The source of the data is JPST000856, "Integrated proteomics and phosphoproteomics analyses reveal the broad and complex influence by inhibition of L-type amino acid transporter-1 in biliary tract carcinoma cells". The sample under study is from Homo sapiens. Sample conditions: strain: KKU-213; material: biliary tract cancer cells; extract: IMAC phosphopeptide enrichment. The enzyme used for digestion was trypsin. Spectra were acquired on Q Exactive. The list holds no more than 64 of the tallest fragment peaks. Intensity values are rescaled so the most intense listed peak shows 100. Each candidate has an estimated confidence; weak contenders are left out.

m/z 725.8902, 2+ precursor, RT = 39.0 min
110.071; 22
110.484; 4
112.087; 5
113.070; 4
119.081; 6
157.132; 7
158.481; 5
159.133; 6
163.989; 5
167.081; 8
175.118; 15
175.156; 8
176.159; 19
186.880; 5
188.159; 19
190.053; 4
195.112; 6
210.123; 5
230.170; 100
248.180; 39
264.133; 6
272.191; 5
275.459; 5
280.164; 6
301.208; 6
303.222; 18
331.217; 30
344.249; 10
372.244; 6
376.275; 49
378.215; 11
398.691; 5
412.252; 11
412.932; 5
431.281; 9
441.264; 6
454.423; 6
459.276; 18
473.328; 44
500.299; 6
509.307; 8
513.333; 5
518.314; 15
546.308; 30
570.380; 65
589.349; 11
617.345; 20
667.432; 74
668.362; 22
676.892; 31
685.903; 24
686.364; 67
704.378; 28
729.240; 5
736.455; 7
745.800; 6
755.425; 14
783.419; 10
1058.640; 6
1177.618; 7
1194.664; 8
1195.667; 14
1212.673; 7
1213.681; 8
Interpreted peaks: 376.275 y_1+ +K(+229.16) | 473.328 y_2+ +P | 570.380 y_3+ +P | 667.432 y_4+ +P | 331.217 b_1+ +(+229.16)-T | 459.276 b_2+ +Q | 546.308 b_3+ +S | 617.345 b_4+ +A | 736.455 y_5-H3PO4+ | 441.264 b_2-H2O+ | 686.364 b_5-H3PO4+ | 783.419 b_6-H3PO4+ | 303.222 a_1+ | 431.281 a_2+ | 518.314 a_3+ | 589.349 a_4+ | 195.112 internal PP | 230.170 whole tag
Call: (+229.16)-TQSAS(+79.97)PPPK(+229.16), 99%
Calculated monoisotopic mass: 1449.7634 Da
Bonds covered: 8 of 8
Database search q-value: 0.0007
Source protein: LINE-1 retrotransposable element ORF1 protein (L1RE1, Q9UN81)
Organism: Homo sapiens
Neutral mass: 1449.766 Da
Order not shown by the fragments: none